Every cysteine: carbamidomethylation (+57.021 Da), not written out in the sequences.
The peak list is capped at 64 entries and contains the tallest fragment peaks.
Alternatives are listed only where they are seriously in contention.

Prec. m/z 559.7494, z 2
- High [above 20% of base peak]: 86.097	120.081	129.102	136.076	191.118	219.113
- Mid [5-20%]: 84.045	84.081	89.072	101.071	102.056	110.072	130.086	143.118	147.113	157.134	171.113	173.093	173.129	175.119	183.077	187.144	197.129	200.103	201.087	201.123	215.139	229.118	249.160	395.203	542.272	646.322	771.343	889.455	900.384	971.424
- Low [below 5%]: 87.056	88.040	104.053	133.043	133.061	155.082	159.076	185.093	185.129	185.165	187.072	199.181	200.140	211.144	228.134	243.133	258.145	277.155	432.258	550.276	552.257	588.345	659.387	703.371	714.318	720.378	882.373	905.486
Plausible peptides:
* FAEGGDFGYR (confidence 0.99)
Molecular formula: C51H67N13O16 | Theoretical neutral mass: 1117.4829 Da | Error: +1.2 ppm | From protein: Ribosomal protein L7 (GL50803_0019436, A8BRY6) | Protein positions: 214-223 | Organism: Giardia intestinalis | Peptide ends: one end was not made by the enzyme | Residues the ladder does not order: G5-D6, G8-Y9
Peak annotations:
* 175.12 = y(1) +R
* 395.20 = y(3) +GY
* 542.27 = y(4) +F
* 714.32 = y(6) +GD
* 771.34 = y(7) +G
* 900.38 = y(8) +E
* 971.42 = y(9) +A
* 219.11 = b(2) +FA
* 882.37 = y(8)-H2O
* 191.12 = a(2)
* 84.05 = immonium E-H2O
* 88.04 = immonium D
* 102.06 = immonium E
* 120.08 = immonium F
* 136.08 = immonium Y

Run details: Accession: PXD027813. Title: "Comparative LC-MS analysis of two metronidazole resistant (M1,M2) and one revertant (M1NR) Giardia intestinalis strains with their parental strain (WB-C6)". The sample was sourced from Giardia lamblia ATCC 50803. Experimental condition: material: trophozoite cells; medium: TYI-S-33; strain: WB-C6; genotype: parental, metronidazole sensitive. Proteins were proteolysed with trypsin. The spectra come from Q Exactive Plus, and fragmentation was by HCD.